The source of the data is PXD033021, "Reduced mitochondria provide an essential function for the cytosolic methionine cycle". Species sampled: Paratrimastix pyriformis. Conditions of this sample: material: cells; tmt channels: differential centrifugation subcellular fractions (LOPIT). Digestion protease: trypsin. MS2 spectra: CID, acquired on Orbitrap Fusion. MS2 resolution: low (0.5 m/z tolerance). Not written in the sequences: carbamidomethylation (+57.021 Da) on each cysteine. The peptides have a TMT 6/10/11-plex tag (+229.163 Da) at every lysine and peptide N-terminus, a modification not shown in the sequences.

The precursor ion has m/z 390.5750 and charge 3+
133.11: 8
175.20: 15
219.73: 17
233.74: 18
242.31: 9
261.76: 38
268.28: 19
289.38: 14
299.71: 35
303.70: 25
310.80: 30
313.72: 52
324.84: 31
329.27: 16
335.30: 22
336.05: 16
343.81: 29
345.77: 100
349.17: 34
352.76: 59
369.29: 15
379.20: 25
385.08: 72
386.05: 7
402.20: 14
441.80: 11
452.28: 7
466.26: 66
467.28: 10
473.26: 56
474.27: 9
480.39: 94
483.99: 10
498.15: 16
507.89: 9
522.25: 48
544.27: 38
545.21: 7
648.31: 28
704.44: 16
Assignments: {"y1": 175.20, "y4^2": 261.76, "b3^2": 289.38, "b4^2": 324.84, "y6^2": 345.77, "y3": 385.08, "y3 13C": 386.05, "b6^2": 441.80, "a2": 452.28, "b2": 480.39, "b7^2": 498.15, "y4": 522.25, "b4": 648.31}
ID: LHPAHPLR
Posterior probability: 99%
Other contenders: nothing close
Modified residues: only the fixed ones; Calculated mass: 1168.7032 Da; Precursor error: -0.0 ppm; Intensity explained: 42%; Bond coverage: 6 of 7; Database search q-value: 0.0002; Protein match: E3 ubiquitin-protein ligase listerin (PAPYR_2249, A0ABQ8UU07); Organism: Paratrimastix pyriformis; Observed mass: 1168.703 Da; Stretches of unproven order: L1-H2